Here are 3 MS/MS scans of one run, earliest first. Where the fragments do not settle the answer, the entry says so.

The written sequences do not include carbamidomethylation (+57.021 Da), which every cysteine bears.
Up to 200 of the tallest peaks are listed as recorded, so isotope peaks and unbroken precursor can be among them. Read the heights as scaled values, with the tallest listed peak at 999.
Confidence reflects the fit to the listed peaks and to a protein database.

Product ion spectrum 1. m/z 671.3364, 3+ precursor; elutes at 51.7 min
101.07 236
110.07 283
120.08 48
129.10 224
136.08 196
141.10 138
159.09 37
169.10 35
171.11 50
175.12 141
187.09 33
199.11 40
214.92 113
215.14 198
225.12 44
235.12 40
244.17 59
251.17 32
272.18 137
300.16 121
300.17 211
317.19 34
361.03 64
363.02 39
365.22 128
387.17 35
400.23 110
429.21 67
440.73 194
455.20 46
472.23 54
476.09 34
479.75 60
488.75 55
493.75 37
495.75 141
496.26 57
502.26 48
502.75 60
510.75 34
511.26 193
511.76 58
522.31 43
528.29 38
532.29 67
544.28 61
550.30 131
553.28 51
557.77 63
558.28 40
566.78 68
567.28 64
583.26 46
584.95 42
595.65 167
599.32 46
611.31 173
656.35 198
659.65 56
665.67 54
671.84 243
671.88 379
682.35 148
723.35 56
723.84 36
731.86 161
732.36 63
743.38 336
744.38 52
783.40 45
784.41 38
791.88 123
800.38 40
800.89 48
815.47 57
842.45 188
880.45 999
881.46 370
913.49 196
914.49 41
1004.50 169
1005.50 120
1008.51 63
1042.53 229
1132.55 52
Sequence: ELGIHPYGHQPTATTFSR
Reliability: firm
Peak annotations: imm Q at 101.07 | imm H at 110.07 | imm F at 120.08 | imm Y at 136.08 | LG internal at 171.11 | y1 at 175.12 | PT internal at 199.11 | a2 at 215.14 | b2-H2O at 225.12 | HP internal at 235.12 | b3 at 300.16 | y8(2+) at 440.73 | HPYG internal at 455.20 | b9-H2O(2+) at 493.75 | y9-H2O(2+) at 495.75 | y9-H2O(2+) isotope at 496.26 | b9(2+) at 502.75 | IHPY internal at 511.26 | a5 at 522.31 | b5-H2O at 532.29 | b5 at 550.30 | b10-H2O(2+) at 557.77 | b10-H2O(2+) isotope at 558.28 | b10(2+) at 566.78 | b10(2+) isotope at 567.28 | PYGHQ internal at 583.26 | y5 at 611.31 | p-NH3(3+) at 665.67 | y6 at 682.35 | y13-NH3(2+) at 723.35 | y13-NH3(2+) isotope at 723.84 | y13(2+) at 731.86 | y13(2+) isotope at 732.36 | y7 at 783.40 | y7 isotope at 784.41 | y14(2+) at 800.38 | y14(2+) isotope at 800.89 | y8 at 880.45 | y8 isotope at 881.46 | b9 at 1004.50 | b9 isotope at 1005.50 | y9 at 1008.51 | b10 at 1132.55

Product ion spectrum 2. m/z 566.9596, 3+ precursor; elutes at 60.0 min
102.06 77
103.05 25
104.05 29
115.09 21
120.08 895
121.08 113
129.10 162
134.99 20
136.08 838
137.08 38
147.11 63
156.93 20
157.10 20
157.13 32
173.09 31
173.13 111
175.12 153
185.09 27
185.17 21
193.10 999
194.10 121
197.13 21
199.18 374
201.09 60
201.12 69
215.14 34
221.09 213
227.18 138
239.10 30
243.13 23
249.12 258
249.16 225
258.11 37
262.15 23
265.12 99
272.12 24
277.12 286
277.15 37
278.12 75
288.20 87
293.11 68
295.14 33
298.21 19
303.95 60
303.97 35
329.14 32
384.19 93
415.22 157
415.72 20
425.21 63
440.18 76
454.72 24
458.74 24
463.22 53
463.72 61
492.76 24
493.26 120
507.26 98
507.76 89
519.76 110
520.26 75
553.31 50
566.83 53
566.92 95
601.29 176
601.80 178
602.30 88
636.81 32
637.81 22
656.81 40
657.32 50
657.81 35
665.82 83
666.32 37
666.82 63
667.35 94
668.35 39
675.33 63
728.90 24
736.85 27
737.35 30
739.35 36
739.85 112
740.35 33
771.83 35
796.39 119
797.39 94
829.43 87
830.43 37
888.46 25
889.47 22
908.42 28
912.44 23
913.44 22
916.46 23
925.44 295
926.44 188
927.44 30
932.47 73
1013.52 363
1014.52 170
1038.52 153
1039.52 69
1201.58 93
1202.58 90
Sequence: LLAEAGMPSPEWNKR
Reliability: firm
Peak annotations: imm E at 102.06 | imm M at 104.05 | y1 at 175.12 | a2 at 199.18 | b2 at 227.18 | b3 at 298.21 | y6(2+) at 415.22 | y6(2+) isotope at 415.72 | y7(2+) at 458.74 | y8(2+) at 507.26 | y8(2+) isotope at 507.76 | y10(2+) at 601.29 | y10(2+) isotope at 601.80 | y10(2+) 2nd isotope at 602.30 | y11(2+) at 636.81 | y13(2+) at 736.85 | y13(2+) isotope at 737.35 | y6 at 829.43 | y6 isotope at 830.43 | y7 at 916.46 | y8 at 1013.52 | y8 isotope at 1014.52 | y10 at 1201.58 | y10 isotope at 1202.58
Likely co-fragmented peptide: GYFEYIEENKYSR (3+), giving b2 at 221.09 | y2 at 262.15 | y3 at 425.21 | y4 at 553.31 | y5 at 667.35 | y6 at 796.39 | y7 at 925.44 | y8 at 1038.52

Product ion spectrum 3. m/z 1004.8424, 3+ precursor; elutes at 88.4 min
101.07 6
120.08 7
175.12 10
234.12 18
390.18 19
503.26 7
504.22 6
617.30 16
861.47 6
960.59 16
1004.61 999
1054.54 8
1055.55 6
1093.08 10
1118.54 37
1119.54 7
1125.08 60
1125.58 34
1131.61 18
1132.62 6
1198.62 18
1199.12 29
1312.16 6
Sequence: NFQNIFPPSATLHLSNIPPSVTM[Oxidation]DDLK
Reliability: tentative
Peak annotations: imm Q at 101.07 | imm F at 120.08 | a2 at 234.12 | b3 at 390.18 | FQNI internal at 503.26 | b4 at 504.22 | b5 at 617.30 | y10-CH4SO at 1054.54 | y10-CH4SO isotope at 1055.55 | y21-CH4SO(2+) at 1093.08 | y10 at 1118.54 | y10 isotope at 1119.54 | y21(2+) at 1125.08 | y21(2+) isotope at 1125.58 | y22(2+) at 1198.62 | y22(2+) isotope at 1199.12 | y24(2+) at 1312.16

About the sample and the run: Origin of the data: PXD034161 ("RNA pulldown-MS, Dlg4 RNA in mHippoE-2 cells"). Organism(s): Mus musculus. Conditions of this sample: strain: mHippoE-2; material: hippocampal cell line lysate; extract: RNA pulldown, streptavidin-agarose, biotin elution. Digestion enzyme: trypsin. Instrument = Q Exactive HF.